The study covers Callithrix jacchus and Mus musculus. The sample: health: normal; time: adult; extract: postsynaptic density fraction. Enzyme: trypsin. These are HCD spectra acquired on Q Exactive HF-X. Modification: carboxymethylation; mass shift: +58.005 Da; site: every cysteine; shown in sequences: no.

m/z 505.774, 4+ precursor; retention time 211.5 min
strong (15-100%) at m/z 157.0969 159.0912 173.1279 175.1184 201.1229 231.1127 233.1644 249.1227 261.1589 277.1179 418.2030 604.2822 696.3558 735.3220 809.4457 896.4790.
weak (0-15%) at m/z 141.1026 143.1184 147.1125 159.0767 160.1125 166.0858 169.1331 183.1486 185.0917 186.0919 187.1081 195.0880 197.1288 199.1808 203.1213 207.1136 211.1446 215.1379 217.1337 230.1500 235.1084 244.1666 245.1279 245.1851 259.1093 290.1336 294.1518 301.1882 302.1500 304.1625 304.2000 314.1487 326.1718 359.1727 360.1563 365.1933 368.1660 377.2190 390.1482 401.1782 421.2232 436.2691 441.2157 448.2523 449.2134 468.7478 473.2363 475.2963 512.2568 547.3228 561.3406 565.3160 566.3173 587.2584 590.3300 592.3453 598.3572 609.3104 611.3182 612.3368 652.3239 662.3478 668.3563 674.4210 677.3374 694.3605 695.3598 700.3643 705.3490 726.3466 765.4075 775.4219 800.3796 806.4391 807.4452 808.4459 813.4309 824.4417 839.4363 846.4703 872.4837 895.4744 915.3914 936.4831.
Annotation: y1 (147.1125) | y2 (294.1518) | y3 (441.2157) | y4 (512.2568) | y5 (611.3182) | y6 (726.3466) | y7 (839.4363) | y8 (936.4831) | y8++ (468.7478) | b2 (261.1589) | y2-CH4SO (230.1500) | y2-NH3 (277.1179) | y3-CH4SO (377.2190) | y4-CH4SO (448.2523) | y5-CH4SO (547.3228) | y6-CH4SO (662.3478) | y8-CH4SO (872.4837) | a2 (233.1644)
Best hit: FISPFGHGLKPLDVAFM(ox)K, 95%
Explained intensity: 21%
Observed mass: 2019.067 Da
Order not fixed by the main ion series: F1-I2, S3-K10